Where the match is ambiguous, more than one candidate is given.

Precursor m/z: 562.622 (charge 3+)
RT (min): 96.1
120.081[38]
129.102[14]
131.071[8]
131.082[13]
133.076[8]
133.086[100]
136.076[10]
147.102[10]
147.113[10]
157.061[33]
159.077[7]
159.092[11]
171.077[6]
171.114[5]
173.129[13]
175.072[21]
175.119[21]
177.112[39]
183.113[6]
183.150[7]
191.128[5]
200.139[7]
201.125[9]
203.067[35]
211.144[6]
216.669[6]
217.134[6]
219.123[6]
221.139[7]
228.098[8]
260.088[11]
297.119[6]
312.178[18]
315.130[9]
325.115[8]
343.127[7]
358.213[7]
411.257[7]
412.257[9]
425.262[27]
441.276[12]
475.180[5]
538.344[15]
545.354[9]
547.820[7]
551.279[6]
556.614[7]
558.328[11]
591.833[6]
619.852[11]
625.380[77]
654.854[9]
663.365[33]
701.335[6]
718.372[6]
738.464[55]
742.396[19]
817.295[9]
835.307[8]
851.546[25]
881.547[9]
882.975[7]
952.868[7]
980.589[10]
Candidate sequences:
- SN[Deamidated]GTSGSNELLSILHR (95%)
Modified residues: deamidation on N2 | Elemental formula: C69H116N22O27 | Calculated mass: 1684.8380 Da | Matched intensity: 50% | Source protein: m7GpppN-mRNA hydrolase (DCP2, P53550) | Protein positions: 954-969 | Species: Saccharomyces cerevisiae | Neutral mass: 1684.844 Da
Identified fragments: 625.38 is y5 | 738.46 is y6 | 203.07 is b2 | 663.37 is y12^2+ | 425.26 is y3 | 851.55 is y7 | 175.12 is y1 | 175.07 is a2 | 742.40 is y14^2+ | 312.18 is y2 | 538.34 is y4 | 173.13 is int(LS-28) | 131.08 is int(GT-28) | 260.09 is b3 | 619.85 is y11^2+ | 980.59 is y8 | 201.13 is int(LS) | 817.30 is b9-18 | 654.85 is y12-17^2+ | 835.31 is b9 | 343.13 is b4-18 | 556.61 is precursor-18^3+ | 547.82 is y9^2+ | 159.08 is int(GT) | 183.11 is int(LS-18)

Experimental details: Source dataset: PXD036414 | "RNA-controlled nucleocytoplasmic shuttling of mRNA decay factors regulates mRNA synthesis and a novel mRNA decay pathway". The biological source of the sample is Saccharomyces cerevisiae. Sample conditions: treatment: anti-FLAG pull-down (bait Xrn1-FLAG); extract: SDS-PAGE in-gel tryptic digest. The proteins were cleaved with trypsin. Fragmentation: HCD; instrument: Q Exactive.